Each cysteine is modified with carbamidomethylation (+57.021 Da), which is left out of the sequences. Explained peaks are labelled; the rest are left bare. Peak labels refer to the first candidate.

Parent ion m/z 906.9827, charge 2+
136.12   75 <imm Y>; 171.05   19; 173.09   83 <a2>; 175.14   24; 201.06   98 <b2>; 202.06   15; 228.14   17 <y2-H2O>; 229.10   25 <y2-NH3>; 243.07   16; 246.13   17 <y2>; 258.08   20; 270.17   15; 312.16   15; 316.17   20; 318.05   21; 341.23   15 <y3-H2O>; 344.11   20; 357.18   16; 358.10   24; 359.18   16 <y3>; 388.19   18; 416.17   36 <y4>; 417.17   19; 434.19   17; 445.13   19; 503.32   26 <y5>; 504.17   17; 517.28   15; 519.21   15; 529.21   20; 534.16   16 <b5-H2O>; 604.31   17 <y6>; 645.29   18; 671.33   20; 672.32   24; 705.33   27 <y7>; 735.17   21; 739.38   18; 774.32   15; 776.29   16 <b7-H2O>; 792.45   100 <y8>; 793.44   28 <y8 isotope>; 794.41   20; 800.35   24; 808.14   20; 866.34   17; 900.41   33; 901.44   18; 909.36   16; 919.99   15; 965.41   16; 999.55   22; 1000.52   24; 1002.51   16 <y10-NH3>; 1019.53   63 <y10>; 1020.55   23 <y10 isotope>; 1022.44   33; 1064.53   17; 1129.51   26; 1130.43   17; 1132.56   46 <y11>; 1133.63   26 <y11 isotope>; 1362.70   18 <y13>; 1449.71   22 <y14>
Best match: SLYSTELNISTTSGIVK
ID confidence: 99%
Not ruled out: none found
PTMs: none
Precursor mass error: -0.4 ppm
Matched intensity: 51%
Backbone bonds with an ion: 12 of 16
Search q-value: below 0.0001
Source protein: DUF928 domain-containing protein (Tery_4586, Q10W12)
Position in protein: 121-137
Precursor neutral mass: 1811.951 Da
Stretches of unproven order: S1-L2, T5-E6, N8-I9, V16-K17

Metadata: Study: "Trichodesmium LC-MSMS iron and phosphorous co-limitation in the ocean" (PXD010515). Sample origin: Trichodesmium erythraeum IMS101. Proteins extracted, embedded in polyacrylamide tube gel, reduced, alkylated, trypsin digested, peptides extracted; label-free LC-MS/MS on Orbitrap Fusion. Experimental condition: strain: IMS101. Peptides were produced with trypsin as the protease. The mass spectrometer used for acquisition was Orbitrap Fusion. The fragment scans are low resolution (about ±0.5 m/z).